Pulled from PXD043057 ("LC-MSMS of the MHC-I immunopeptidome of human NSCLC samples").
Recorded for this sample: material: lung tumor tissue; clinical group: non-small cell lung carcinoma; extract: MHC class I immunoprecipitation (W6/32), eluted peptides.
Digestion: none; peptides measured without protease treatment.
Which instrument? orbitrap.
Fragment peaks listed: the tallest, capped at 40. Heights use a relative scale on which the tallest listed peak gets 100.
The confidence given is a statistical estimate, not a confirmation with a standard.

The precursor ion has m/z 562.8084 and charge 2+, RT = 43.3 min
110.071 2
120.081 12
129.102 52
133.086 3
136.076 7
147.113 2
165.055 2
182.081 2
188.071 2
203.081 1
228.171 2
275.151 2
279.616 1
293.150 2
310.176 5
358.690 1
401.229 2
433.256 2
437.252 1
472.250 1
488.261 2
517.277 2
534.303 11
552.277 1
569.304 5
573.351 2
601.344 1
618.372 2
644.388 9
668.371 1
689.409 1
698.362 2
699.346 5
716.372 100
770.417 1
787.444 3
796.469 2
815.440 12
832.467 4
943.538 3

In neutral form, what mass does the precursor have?
Multiplying (m/z − 1.00728) by 2 gives a neutral mass of 1123.602 Da.

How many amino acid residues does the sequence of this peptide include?
Length: 9 residues.

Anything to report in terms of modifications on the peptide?
Negative.

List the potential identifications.
FPRSIDVKY (99%)

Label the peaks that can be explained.
120.08 immonium F | 136.08 immonium Y | 182.08 y1 | 228.17 internal-VK | 293.15 y2-NH3 | 310.18 y2 | 358.69 b6^2 | 401.23 b3 | 472.25 internal-RSID | 488.26 b4 | 569.30 internal-PRSID | 573.35 a5 | 601.34 b5 | 668.37 internal-PRSIDV | 698.36 b6-H2O | 699.35 b6-NH3 | 716.37 b6 | 787.44 a7 | 815.44 b7 | 943.54 b8

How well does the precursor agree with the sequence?
Theory gives m/z 562.8086; the error is then -0.3 ppm.

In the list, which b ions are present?
b3, b4, b5, b6, b7 and b8.

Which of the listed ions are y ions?
y1 and y2.